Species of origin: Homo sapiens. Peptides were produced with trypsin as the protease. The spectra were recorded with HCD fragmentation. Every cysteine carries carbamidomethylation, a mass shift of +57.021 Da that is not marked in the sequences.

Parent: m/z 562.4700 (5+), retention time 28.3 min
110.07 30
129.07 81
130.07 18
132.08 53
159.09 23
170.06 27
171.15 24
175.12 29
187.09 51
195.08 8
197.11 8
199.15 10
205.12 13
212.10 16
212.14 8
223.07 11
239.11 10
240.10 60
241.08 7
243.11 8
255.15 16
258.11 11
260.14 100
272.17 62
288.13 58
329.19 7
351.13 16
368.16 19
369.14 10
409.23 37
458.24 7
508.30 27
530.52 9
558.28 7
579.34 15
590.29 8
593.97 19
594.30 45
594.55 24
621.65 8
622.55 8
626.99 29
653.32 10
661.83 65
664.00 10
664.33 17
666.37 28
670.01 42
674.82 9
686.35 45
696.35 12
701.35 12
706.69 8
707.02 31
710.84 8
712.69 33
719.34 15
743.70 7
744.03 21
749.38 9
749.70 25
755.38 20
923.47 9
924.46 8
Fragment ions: 260.14: a2 | 661.83: y11^2 | 272.17: y2 | 240.10: int EQ-H2O | 288.13: b2 | 670.01: y17^3 | 409.23: y3 | 712.69: y18^3 | 110.07: imm(H) | 175.12: y1 | 626.99: y16^3 | 666.37: y6 | 508.30: y4 | 171.15: int VV-CO | 159.09: imm(W) | 755.38: y19^3 | 593.97: y15^3 | 255.15: y2-NH3 | 719.34: y12^2 | 579.34: y5 | 205.12: y3^2 | 258.11: int EQ | 653.32: y11-NH3^2 | 199.15: int VV | 923.47: y8 | 710.84: y12-NH3^2 | 458.24: int VSRN[+0.9840]
Putative peptide: TWEQQQEVVSRN[+0.9840]RNEQESAVHPR (low, 55%) / TWEQQQEVVSRNRN[+0.9840]EQESAVHPR (very low, 20%) / TWEQQQEVVSRNRNEQ[+0.9840]ESAVHPR (very low, 5%)